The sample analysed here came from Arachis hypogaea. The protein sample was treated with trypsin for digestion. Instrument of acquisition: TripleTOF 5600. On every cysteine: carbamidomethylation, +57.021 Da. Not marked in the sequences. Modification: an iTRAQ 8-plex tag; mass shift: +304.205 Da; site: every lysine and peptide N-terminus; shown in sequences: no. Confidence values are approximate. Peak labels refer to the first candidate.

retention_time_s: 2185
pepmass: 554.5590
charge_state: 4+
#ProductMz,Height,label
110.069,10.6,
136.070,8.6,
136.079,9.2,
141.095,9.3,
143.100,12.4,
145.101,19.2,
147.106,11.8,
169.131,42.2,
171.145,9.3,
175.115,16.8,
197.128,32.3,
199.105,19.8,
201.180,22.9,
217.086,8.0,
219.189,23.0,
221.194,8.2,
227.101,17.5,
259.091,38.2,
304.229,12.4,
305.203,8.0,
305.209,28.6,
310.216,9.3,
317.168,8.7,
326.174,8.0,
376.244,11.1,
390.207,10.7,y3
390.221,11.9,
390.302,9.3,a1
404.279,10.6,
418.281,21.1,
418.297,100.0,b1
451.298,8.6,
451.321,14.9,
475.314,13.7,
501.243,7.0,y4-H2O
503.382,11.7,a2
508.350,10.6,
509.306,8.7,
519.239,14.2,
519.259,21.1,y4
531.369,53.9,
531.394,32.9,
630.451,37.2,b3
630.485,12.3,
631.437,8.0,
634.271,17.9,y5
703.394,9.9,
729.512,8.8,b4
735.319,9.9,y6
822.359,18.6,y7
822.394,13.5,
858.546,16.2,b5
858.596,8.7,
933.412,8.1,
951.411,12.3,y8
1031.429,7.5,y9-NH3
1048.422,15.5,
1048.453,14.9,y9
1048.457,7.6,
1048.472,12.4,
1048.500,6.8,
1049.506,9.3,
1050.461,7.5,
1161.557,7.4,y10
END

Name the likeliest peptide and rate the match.
LIVVEPVLPESTDESQR
Match probability: 99%

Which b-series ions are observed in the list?
b1, b3, b4 and b5.

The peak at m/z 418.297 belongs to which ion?
Ion b1 is the peak at m/z 418.297: the first residue (L), charge 1+.

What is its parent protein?
O-methyltransferase domain-containing protein (Ahy_B10g104423, A0A444X5Q8), residues 316 to 332; it is shared, with other genes numbering 1.